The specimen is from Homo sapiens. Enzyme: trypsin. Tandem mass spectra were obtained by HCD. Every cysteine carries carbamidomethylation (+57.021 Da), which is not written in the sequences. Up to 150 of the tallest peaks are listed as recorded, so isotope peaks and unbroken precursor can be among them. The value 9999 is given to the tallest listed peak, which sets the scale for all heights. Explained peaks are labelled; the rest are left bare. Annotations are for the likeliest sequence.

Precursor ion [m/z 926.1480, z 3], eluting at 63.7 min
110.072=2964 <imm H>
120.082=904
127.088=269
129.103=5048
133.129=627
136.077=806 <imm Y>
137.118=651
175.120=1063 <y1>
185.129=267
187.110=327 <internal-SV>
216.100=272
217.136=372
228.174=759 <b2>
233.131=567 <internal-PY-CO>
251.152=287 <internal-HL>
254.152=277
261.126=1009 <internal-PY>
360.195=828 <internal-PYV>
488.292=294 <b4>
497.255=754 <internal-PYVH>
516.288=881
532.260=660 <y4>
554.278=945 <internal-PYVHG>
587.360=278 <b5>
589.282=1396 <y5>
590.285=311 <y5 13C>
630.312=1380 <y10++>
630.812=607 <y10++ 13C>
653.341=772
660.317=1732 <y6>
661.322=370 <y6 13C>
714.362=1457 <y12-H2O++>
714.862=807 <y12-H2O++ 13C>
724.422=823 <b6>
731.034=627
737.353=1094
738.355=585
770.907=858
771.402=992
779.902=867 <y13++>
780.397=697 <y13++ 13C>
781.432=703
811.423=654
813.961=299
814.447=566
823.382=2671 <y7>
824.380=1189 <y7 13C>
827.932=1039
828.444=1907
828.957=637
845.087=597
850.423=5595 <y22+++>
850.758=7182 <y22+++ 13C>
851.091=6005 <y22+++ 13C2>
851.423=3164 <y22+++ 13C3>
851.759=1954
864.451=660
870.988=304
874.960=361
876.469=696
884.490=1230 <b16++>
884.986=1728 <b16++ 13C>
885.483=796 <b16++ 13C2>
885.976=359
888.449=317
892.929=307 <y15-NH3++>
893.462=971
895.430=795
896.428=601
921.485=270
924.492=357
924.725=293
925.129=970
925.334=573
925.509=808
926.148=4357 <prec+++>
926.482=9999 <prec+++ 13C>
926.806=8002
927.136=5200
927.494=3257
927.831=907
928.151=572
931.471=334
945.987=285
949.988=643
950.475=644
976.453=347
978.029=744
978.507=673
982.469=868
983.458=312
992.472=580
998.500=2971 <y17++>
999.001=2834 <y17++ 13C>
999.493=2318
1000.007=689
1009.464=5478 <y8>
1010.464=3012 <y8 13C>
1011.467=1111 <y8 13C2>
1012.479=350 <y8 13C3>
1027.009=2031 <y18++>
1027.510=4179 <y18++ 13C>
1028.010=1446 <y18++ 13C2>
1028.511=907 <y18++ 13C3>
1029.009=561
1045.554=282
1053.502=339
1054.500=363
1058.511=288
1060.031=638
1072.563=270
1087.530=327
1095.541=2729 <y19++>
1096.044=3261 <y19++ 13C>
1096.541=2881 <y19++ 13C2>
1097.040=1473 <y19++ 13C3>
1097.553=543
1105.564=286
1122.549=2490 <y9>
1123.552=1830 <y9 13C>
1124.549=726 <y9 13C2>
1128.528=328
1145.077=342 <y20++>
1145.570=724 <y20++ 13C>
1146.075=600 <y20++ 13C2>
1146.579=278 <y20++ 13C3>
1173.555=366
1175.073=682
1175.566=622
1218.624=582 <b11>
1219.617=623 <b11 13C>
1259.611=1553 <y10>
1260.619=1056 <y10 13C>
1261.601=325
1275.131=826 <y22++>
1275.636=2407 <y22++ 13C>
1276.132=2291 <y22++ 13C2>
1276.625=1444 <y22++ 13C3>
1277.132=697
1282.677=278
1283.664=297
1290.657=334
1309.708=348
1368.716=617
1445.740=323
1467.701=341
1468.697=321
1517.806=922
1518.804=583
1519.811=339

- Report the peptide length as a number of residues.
  Peptide length = 24 residues.

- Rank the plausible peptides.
  1) VKPYVHGPPQDLSVHLWYAGPMER [99%]